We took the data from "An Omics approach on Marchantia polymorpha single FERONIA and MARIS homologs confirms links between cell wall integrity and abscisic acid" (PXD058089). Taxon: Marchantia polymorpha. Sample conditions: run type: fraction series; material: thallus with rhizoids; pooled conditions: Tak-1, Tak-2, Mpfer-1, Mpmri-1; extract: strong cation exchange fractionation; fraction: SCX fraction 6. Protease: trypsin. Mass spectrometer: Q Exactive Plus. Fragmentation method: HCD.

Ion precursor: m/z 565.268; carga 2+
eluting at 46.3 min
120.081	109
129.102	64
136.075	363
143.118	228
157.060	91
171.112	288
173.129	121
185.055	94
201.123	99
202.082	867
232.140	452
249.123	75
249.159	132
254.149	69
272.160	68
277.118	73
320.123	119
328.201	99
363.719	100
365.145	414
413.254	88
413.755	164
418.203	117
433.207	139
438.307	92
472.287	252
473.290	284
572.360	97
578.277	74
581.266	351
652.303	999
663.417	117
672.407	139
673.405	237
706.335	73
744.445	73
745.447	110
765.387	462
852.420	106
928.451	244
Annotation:
ion	m/z
y2 +GR	232.140
y4 +AN[Deamidated]	418.203
y5 +Y	581.266
y6 +A	652.303
y7 +I	765.387
y8 +Y	928.451
b2 +SN	202.082
b3 +Y	365.145
b2-NH3	185.055
Imm-Y	136.075
Putative peptide: SNYIAYAN[Deamidated]GR
Match probability: 0.99
Next best: none found
Mods: deamidation on N8
Explained intensity: 54%
Bond coverage: 6 of 9
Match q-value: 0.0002
Taxon: Marchantia polymorpha
Stretches of unproven order: S1-N2, A7-N8, G9-R10